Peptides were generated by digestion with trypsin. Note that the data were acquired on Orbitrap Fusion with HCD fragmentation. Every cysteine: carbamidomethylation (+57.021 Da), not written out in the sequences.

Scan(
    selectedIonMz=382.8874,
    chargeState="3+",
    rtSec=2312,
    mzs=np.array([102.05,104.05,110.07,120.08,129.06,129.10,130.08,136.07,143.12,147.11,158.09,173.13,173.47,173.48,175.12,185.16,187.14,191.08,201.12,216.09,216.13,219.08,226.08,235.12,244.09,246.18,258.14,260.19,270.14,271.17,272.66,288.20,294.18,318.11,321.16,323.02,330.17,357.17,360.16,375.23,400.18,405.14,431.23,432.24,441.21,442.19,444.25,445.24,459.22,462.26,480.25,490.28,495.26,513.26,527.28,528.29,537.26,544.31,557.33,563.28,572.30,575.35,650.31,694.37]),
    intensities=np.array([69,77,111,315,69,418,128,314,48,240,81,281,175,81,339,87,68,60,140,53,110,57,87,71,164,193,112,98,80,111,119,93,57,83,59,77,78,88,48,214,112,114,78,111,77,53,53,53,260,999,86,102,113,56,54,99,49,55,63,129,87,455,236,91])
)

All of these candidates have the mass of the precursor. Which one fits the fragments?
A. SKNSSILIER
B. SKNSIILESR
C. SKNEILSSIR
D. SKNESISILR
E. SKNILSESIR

C (SKNEILSSIR).

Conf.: 0.99
Peak labels: y4 (462.26) | y5 (575.35) | y1 (175.12) | b4 (459.22) | y3 (375.23) | y2-17 (271.17) | b2 (216.13) | y2 (288.20) | internal NEI (357.17) | b5 (572.30) | y1-17 (158.09) | b3 (330.17) | b4-18 (441.21) | immonium E (102.05) | y5-18 (557.33) | a5 (544.31) | b4-17 (442.19) | y4-18 (444.25) | y4-17 (445.24)